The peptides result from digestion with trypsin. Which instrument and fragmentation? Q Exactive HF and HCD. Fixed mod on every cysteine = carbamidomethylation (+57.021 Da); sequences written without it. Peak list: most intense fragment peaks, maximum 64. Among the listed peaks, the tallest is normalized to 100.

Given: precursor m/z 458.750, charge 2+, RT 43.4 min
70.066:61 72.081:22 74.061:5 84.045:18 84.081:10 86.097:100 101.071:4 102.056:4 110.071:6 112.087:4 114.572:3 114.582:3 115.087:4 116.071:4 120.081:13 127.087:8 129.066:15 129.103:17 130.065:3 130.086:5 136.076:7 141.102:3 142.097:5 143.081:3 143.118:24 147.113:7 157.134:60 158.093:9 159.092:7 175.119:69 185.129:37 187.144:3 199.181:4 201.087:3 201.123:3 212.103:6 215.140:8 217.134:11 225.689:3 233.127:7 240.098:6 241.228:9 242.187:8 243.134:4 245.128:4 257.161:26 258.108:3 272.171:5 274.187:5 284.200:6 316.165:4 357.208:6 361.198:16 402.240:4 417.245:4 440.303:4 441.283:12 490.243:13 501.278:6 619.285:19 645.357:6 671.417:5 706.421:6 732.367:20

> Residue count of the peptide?
The peptide has 7 residues.

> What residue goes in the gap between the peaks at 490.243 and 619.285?
The separation is 129.042, consistent with glutamate (E) at residue mass 129.043.

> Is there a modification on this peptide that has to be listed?
Modifications to report: none.

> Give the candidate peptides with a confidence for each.
ALLEEWR
Posterior probability: 0.99

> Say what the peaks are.
immonium E-H2O 84.045, immonium L/I 86.097, immonium E 102.056, immonium R-NH3 112.087, a2 157.134, y1-NH3 158.093, immonium W 159.092, y1 175.119, b2 185.129, int. LE-CO 215.140, int. LE 243.134, y2 361.198, y3 490.243, y4 619.285, y5 732.367

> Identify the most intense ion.
At m/z 86.097 the ion is immonium L/I, which denotes the immonium ion of leucine or isoleucine.